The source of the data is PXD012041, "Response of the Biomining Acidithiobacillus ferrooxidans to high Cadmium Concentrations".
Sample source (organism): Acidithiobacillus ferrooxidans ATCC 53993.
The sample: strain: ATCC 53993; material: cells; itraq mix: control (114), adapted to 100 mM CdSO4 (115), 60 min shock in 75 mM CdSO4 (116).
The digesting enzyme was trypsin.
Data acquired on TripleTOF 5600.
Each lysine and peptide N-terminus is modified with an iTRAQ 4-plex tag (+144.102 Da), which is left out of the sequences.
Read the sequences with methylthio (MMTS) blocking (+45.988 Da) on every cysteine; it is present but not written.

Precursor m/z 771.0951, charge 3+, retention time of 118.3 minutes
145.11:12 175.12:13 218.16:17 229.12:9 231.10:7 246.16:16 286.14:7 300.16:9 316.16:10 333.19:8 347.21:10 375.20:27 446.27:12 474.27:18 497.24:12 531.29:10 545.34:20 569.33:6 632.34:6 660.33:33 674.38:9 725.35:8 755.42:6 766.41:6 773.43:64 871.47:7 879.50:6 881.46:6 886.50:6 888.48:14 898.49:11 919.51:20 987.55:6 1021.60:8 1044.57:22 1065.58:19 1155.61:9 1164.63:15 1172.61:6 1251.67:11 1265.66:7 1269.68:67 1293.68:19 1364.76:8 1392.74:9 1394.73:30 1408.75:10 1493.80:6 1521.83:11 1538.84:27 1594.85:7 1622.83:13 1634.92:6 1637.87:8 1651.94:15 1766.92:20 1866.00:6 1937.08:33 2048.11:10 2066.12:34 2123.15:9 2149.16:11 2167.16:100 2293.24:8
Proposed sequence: TEVGELLRPQGVDVEVISAR - almost certain, 99%
Molecular formula: C97[13C]3H171N28[15N]O33
Error: -1.3 ppm
Backbone bonds with an ion: 18 of 19
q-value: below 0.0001
From protein: DNA-directed RNA polymerase subunit alpha (rpoA, A0A2W1K6M9)
Residues: 2-21
Species: Acidithiobacillus ferrooxidans
Neutral mass: 2310.263 Da
Residues the ladder does not order: none
Annotation:
145.11 12 intact tag
175.12 13 y1+
218.16 17 a1+
229.12 9 n/a
231.10 7 n/a
246.16 16 b1+
286.14 7 n/a
300.16 9 int(GEL)
316.16 10 y3-NH3+
333.19 8 y3+
347.21 10 a2+
375.20 27 b2+
446.27 12 y4+
474.27 18 b3+
497.24 12 n/a
531.29 10 b4+
545.34 20 y5+
569.33 6 n/a
632.34 6 n/a
660.33 33 b5+
674.38 9 y6+
725.35 8 n/a
755.42 6 b6-H2O+
766.41 6 n/a
773.43 64 n/a
871.47 7 n/a
879.50 6 n/a
881.46 6 n/a
886.50 6 b7+
888.48 14 y8+
898.49 11 n/a
919.51 20 y17++
987.55 6 y9+
1021.60 8 n/a
1044.57 22 y10+
1065.58 19 n/a
1155.61 9 y11-NH3+
1164.63 15 n/a
1172.61 6 y11+
1251.67 11 y12-H2O+
1265.66 7 n/a
1269.68 67 y12+
1293.68 19 n/a
1364.76 8 n/a
1392.74 9 n/a
1394.73 30 n/a
1408.75 10 y13-NH3+
1493.80 6 n/a
1521.83 11 b13-NH3+
1538.84 27 b13+
1594.85 7 n/a
1622.83 13 n/a
1634.92 6 y15-NH3+
1637.87 8 b14+
1651.94 15 y15+
1766.92 20 b15+
1866.00 6 b16+
1937.08 33 y18+
2048.11 10 b18-H2O+
2066.12 34 b18+
2123.15 9 n/a
2149.16 11 n/a
2167.16 100 n/a
2293.24 8 n/a